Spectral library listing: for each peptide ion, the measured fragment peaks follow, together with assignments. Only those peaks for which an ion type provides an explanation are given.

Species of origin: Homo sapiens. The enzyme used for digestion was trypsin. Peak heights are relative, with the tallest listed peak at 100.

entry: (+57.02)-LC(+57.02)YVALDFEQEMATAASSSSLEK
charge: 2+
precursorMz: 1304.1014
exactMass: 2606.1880
moz: [303.15, 331.14, 389.24, 476.26, 494.21, 563.30, 565.28, 593.27, 650.33, 664.31, 737.37, 749.40, 777.40, 808.41, 879.44, 892.42, 980.50, 1011.50, 1039.50, 1051.53, 1139.03, 1139.52, 1168.54, 1182.57, 1295.11, 1311.60, 1425.64, 1439.68, 1556.69, 1627.70]
y: [10, 54, 4, 5, 44, 17, 10, 78, 30, 100, 73, 5, 52, 45, 43, 24, 37, 8, 4, 31, 5, 8, 16, 28, 21, 6, 5, 18, 5, 5]
ion: ["a2", "b2", "y3", "y4", "b3", "y5", "a4", "b4", "y6", "b5", "y7", "a6", "b6", "y8", "y9", "b7", "y10", "a8", "b8", "y11", "y21++", "y21++ isotope", "b9", "y12", "precursor-H2O++", "y13", "b11", "y14", "b12", "b13"]
Match confidence: high, 90%